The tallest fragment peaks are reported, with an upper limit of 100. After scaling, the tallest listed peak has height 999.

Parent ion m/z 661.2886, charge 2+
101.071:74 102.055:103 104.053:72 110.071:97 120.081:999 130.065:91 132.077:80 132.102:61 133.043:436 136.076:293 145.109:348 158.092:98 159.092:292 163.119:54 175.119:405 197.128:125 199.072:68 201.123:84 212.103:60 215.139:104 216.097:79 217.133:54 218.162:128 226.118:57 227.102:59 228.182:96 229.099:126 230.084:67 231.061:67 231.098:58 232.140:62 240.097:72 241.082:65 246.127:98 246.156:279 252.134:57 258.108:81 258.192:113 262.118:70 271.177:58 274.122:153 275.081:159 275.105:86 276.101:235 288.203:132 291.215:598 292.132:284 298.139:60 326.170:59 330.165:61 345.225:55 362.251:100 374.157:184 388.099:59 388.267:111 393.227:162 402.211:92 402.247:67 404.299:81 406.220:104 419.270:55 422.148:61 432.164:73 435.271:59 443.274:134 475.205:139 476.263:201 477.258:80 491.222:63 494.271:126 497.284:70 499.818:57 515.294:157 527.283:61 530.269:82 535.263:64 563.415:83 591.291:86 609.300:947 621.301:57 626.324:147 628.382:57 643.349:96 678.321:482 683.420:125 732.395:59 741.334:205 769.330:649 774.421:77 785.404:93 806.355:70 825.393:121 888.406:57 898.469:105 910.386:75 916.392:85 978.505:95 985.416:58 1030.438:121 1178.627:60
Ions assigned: y1 +L = 132.102, y2 +C(cam) = 292.132, b1 +(itraq4)-T = 246.156, b2 +F = 393.227, b3 +T = 494.271, b4 +D = 609.300, b5 +C(cam) = 769.330, b6 +F = 916.392, b7 +N = 1030.438, y2-H2O = 274.122, b3-H2O = 476.263, b4-H2O = 591.291, a1 = 218.162, a5 = 741.334, a6 = 888.406, internal-C(cam)FN = 422.148, imm. F = 120.081, imm. C(cam) = 133.043, whole tag = 145.109
Interpretation: (itraq4)-TFTDC(cam)FNC(cam)L (99%)
Modified residues: an iTRAQ 4-plex tag on the N-terminus, carbamidomethylation on C5 and carbamidomethylation on C8; Formula: C54[13C]3H84N13[15N]O18S2; Calculated monoisotopic mass: 1320.5600 Da; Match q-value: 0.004; Termini: one end was not made by the enzyme

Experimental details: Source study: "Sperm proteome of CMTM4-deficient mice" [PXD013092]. Sampled organism(s): Mus musculus. Sample conditions: material: sperm; itraq mix: Cmtm4 knockout and wild type. Proteolysis: trypsin. The experiment used Q Exactive as its mass spectrometer.